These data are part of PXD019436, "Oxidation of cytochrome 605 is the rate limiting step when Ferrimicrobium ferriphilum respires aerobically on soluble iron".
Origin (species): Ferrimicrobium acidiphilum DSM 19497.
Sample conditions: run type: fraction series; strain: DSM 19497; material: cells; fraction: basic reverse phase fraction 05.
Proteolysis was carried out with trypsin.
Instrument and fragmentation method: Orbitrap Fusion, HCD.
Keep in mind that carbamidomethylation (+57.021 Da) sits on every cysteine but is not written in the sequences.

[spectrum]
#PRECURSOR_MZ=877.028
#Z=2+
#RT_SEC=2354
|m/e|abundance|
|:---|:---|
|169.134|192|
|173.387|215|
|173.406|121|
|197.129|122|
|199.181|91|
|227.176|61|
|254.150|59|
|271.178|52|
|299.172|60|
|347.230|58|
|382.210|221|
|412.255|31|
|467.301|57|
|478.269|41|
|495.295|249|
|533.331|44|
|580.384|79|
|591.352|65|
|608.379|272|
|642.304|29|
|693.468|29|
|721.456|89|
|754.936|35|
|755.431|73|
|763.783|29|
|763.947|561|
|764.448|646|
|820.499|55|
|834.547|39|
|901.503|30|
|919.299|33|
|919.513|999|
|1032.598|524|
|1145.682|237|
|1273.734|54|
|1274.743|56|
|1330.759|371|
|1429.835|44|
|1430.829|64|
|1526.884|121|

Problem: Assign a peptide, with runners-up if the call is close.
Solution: LLPVGQILPTSTSVSLK
Probability correct: 99%

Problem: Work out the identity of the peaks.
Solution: 919.513 -> y9; 764.448 -> y15++ isotope; 763.947 -> y15++; 1032.598 -> y10; 1330.759 -> y13; 608.379 -> b6; 495.295 -> PVGQI internal; 1145.682 -> y11; 382.210 -> PVGQ internal; 169.134 -> PV-CO internal; 197.129 -> PV internal; 1526.884 -> y15; 199.181 -> a2; 721.456 -> b7; 580.384 -> a6; 755.431 -> y15-NH3++; 591.352 -> b6-NH3; 1430.829 -> y14 isotope; 227.176 -> b2; 299.172 -> GQI internal; 254.150 -> PVG internal; 347.230 -> y3; 1274.743 -> y12 isotope; 1273.734 -> y12; 1429.835 -> y14; 533.331 -> y5; 834.547 -> b8; 754.936 -> y15-H2O++; 412.255 -> GQIL internal; 901.503 -> y9-H2O; 693.468 -> a7

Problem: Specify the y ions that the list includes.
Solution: y3, y5, y9, y10, y11, y12, y13, y14 and y15.

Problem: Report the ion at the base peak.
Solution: m/z 919.513 is assigned as y9, that is, the last 9 residues (PTSTSVSLK), charge 1+.

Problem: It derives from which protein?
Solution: Leucine-specific-binding protein (livK, A0A0D8FQH3), residues 388 to 404.